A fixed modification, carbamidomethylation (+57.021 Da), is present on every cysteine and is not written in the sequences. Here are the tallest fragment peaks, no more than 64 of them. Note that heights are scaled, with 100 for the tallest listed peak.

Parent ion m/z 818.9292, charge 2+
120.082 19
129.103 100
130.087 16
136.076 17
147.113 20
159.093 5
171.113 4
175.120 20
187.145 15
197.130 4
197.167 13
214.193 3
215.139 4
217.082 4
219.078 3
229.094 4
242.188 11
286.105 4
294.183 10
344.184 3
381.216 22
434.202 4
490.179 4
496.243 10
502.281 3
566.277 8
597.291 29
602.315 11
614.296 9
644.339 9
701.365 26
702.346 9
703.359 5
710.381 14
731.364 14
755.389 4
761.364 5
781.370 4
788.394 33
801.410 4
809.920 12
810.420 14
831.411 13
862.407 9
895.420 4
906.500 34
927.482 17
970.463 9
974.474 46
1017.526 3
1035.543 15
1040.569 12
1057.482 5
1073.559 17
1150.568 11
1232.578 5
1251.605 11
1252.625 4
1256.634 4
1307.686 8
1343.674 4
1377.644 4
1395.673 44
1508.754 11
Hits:
1. KIGSTDEPVITDSFK | 99%
Modifications: none
Chemical formula: C72H117N17O26
Monoisotopic mass: 1635.8356 Da
Explained intensity: 61%
Observed mass: 1635.844 Da
Fragment matches:
mz,ion
147.11,y(1)
294.18,y(2)
381.22,y(3)
496.24,y(4)
597.29,y(5)
710.38,y(6)
906.50,y(8)
1035.54,y(9)
1150.57,y(10)
1251.61,y(11)
1395.67,y(13)
1508.75,y(14)
242.19,b(2)
602.32,b(6)
731.36,b(7)
927.48,b(9)
1040.57,b(10)
1256.63,b(12)
1343.67,b(13)
129.10,y(1)-H2O
130.09,y(1)-NH3
1017.53,y(9)-H2O
214.19,a(2)
809.92,prec-H2O++
810.42,prec-NH3++
171.11,IG internal
187.15,IT-CO internal
197.13,PV internal
215.14,IT internal
217.08,TD internal
120.08,Imm-F

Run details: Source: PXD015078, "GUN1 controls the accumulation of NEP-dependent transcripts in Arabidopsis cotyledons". The specimen is from Arabidopsis thaliana. Conditions of this sample: strain: Col-0; genotype: wild type; material: seedlings (cotyledons); treatment: none (no lincomycin); time: 6 days after sowing; extract: soluble protein fraction. Peptides were produced with trypsin as the protease. Instrument of acquisition: Q Exactive.